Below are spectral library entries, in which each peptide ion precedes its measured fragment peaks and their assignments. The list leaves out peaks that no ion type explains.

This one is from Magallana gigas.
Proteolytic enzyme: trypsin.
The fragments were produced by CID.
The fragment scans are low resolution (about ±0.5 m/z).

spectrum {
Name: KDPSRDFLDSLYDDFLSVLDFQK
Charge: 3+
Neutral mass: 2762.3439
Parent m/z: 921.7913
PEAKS
422.30;99 <y3>
650.53;135 <y5>
719.74;284 <b12++>
749.51;175 <y6>
777.19;287 <b13++>
834.38;130 <b14++>
836.49;468 <y7>
837.40;103 <y7 iso1>
908.24;606 <b15++>
949.46;188 <y8>
964.82;448 <b16++>
1008.34;121 <b17++>
1048.76;154 <b18-H2O++>
1057.62;306 <b18++>
1114.36;351 <b19++>
1171.97;333 <b20++>
1260.90;1000 <y21++>
1309.50;297 <b22++ or y22-H2O++>
}
Estimated confidence: confident

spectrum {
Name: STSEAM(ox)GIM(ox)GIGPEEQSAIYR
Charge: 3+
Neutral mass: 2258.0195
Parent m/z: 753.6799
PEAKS
338.25;117 <y2>
451.33;111 <y3>
522.41;69 <y4>
546.89;207 <b11-H2O++ or y9++>
555.80;92 <b11++>
575.59;1000 <y10++>
584.50;66 <b12++>
605.35;54 <b6-H2O>
609.51;129 <y5>
623.30;83 <b6>
632.03;75 <y11++>
660.57;317 <y12++>
734.11;583 <y13++>
775.36;48 <b8-H2O>
793.26;149 <b8>
794.31;59 <b8 iso1>
819.24;277 <y15++>
825.92;55 <b16++>
866.44;64 <y7>
869.52;91 <b17++>
892.79;109 <y16++>
896.14;168 <b18-H2O++>
922.34;47 <b9-H2O>
940.29;174 <b9>
941.42;44 <b9 iso1>
961.71;241 <b19++>
997.42;43 <b10>
1043.40;87 <b20++>
1092.56;136 <y9>
1093.68;80 <y9 iso1>
1110.45;341 <b11>
1111.40;136 <b11 iso1>
1149.59;232 <y10>
1150.64;131 <y10 iso1>
1167.51;81 <b12>
}
Estimated confidence: confident

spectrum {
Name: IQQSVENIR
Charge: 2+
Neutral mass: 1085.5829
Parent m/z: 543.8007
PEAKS
175.13;35 <y1>
225.16;55 <b2-NH3>
242.19;183 <b2>
288.29;38 <y2>
370.21;87 <b3>
402.33;84 <y3>
457.32;37 <b4>
487.49;81 <y8++>
531.36;360 <y4>
532.34;67 <y4 iso1>
534.88;294 <parent-H2O++>
630.42;93 <y5>
685.38;25 <b6>
717.49;289 <y6>
718.54;49 <y6 iso1>
827.51;69 <y7-H2O>
828.55;99 <y7-NH3>
845.50;1000 <y7>
846.57;178 <y7 iso1>
912.49;37 <b8>
}
Estimated confidence: confident

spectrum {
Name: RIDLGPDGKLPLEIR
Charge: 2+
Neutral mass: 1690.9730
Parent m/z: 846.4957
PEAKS
288.22;125 <y2>
368.29;17 <b3-NH3>
385.30;213 <b3>
386.34;25 <b3 iso1>
498.38;38 <b4>
627.43;57 <y5>
628.51;16 <y5 iso1>
740.59;29 <y6>
749.48;21 <b7-H2O>
750.50;56 <b7-NH3>
751.50;21 <b7-NH3 iso1>
767.49;1000 <b7>
837.74;745 <parent-H2O++>
908.61;29 <y8-NH3>
925.65;942 <y8>
926.65;239 <y8 iso1>
952.55;27 <b9>
1047.63;36 <b10-H2O>
1065.58;31 <b10>
1194.73;63 <y11>
1195.71;24 <y11 iso1>
1289.71;33 <y12-H2O>
1307.80;264 <y12>
1308.81;124 <y12 iso1>
1386.82;31 <b13-H2O>
1387.83;33 <b13-NH3>
1404.77;234 <b13>
}
Estimated confidence: confident

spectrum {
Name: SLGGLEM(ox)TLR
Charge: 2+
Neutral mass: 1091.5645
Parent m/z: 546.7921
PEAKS
173.16;134 <a2>
175.12;132 <y1>
201.08;120 <b2>
258.26;168 <b3>
428.34;141 <b5>
446.76;539 <y8++>
538.02;1000 <parent-H2O++>
665.29;594 <y5>
666.37;322 <y5 iso1>
892.42;795 <y8>
}
Estimated confidence: confident